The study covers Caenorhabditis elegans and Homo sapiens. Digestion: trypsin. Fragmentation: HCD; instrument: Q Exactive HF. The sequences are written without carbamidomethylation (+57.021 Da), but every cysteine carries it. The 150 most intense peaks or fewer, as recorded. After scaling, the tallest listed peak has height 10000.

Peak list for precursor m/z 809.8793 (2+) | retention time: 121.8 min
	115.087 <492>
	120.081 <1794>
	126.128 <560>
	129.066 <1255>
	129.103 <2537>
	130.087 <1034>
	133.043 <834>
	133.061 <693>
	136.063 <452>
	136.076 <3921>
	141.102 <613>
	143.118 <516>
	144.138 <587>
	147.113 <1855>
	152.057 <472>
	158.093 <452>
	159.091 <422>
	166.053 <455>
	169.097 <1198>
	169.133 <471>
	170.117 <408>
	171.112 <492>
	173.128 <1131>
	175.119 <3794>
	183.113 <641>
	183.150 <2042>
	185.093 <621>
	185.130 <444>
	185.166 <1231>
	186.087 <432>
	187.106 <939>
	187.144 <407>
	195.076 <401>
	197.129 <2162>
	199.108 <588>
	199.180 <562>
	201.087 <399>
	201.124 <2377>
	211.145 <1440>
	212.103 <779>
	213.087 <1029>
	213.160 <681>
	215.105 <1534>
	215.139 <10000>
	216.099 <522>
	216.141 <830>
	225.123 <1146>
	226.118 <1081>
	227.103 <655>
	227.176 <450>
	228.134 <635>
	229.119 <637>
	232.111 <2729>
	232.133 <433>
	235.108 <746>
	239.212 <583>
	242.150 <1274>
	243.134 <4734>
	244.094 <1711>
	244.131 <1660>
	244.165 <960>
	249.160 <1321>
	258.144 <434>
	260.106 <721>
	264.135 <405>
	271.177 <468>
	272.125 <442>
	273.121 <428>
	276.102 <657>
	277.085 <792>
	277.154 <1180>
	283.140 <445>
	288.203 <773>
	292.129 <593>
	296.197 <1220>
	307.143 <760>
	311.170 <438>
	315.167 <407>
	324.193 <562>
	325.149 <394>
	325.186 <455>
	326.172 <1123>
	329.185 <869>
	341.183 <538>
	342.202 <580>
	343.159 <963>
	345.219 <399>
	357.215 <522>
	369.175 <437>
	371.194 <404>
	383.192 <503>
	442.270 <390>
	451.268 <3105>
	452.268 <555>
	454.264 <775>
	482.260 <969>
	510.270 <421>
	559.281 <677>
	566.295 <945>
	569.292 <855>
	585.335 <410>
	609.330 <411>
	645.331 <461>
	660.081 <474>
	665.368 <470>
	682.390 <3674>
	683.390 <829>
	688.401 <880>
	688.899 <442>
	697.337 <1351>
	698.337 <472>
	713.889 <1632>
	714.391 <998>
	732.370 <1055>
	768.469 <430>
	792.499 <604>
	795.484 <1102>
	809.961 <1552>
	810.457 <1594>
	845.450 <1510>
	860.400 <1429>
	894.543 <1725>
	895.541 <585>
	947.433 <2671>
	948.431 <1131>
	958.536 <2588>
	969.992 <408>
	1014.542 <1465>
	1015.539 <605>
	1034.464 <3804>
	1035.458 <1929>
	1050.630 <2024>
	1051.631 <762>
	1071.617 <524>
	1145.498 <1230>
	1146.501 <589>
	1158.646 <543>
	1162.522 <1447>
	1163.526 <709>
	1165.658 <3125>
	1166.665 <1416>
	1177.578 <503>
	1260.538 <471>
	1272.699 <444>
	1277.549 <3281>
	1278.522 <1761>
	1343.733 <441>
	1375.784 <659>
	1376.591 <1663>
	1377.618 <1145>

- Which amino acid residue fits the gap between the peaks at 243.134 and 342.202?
  The match is valine (V): gap 99.068, residue mass 99.068.

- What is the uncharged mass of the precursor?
  Neutral mass: 1617.744 Da; formula: (m/z − 1.00728) × 2.

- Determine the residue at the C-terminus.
  R = arginine.

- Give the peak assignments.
  175.119 → y1
288.203 → y2
451.268 → y3
566.295 → y4
697.337 → y5
860.400 → y6
947.433 → y7
1034.464 → y8
1162.522 → y9
1277.549 → y10
243.134 → b2
342.202 → b3
158.093 → y1-NH3
271.177 → y2-NH3
1145.498 → y9-NH3
225.123 → b2-H2O
324.193 → b3-H2O
215.139 → a2
343.159 → VDQ internal
136.076 → immonium Y
216.141 → a2+i
452.268 → y3+i
698.337 → y5+i
948.431 → y7+i
1035.458 → y8+i
1146.501 → y9-NH3+i
1163.526 → y9+i

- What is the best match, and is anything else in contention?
  * EIVDQSSYMDYLR	secure

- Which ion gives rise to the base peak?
  That peak, m/z 215.139, is a2: the first 2 residues (EI), charge 1+, minus CO.